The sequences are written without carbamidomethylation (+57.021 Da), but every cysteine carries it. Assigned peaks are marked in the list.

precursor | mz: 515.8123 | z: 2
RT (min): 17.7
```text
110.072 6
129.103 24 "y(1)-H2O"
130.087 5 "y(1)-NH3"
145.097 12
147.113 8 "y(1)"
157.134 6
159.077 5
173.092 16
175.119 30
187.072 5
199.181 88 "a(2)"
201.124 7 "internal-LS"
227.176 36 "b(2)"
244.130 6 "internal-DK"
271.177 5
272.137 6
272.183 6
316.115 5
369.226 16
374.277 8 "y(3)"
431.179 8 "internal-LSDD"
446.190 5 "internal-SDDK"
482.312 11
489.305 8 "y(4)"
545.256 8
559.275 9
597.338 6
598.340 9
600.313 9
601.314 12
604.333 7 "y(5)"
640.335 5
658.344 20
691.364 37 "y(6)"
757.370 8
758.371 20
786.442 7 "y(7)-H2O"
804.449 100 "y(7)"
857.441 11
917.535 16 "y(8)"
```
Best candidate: IILSDDKVK
ID confidence: 99%
PTMs: none
Mass error: +2.9 ppm
Explained intensity: 60%
Backbone bonds with an ion: 7 of 8
Precursor neutral mass: 1029.610 Da
Residues the ladder does not order: K7-V8

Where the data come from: Protease for the digest: trypsin. The mass spectrometer used was Orbitrap Fusion Lumos, with HCD as the fragmentation method.